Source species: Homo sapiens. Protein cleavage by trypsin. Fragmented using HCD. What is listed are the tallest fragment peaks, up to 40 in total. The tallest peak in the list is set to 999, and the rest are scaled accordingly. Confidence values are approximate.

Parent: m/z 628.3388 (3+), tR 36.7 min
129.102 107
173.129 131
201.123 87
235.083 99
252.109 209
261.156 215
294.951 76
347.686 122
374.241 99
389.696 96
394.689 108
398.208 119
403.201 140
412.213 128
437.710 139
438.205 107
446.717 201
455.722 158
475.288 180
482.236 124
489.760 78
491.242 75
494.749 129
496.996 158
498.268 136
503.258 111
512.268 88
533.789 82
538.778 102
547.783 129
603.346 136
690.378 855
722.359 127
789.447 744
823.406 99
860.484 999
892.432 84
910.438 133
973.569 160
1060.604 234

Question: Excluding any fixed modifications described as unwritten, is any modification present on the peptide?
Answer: No, none.

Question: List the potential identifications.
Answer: {"NHKDNLTSIAVSQTLNK": "firm"}

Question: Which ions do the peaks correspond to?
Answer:
* 261.156 = y2+
* 374.241 = y3+
* 475.288 = y4+
* 603.346 = y5+
* 690.378 = y6+
* 789.447 = y7+
* 860.484 = y8+
* 973.569 = y9+
* 1060.604 = y10+
* 252.109 = b2+
* 722.359 = b6+
* 823.406 = b7+
* 910.438 = b8+
* 455.722 = b8++
* 512.268 = b9++
* 547.783 = b10++
* 129.102 = y1-H2O+
* 235.083 = b2-NH3+
* 403.201 = b7-H2O++
* 892.432 = b8-H2O+
* 446.717 = b8-H2O++
* 503.258 = b9-H2O++
* 538.778 = b10-H2O++
* 173.129 = internal-SI-CO
* 201.123 = internal-SI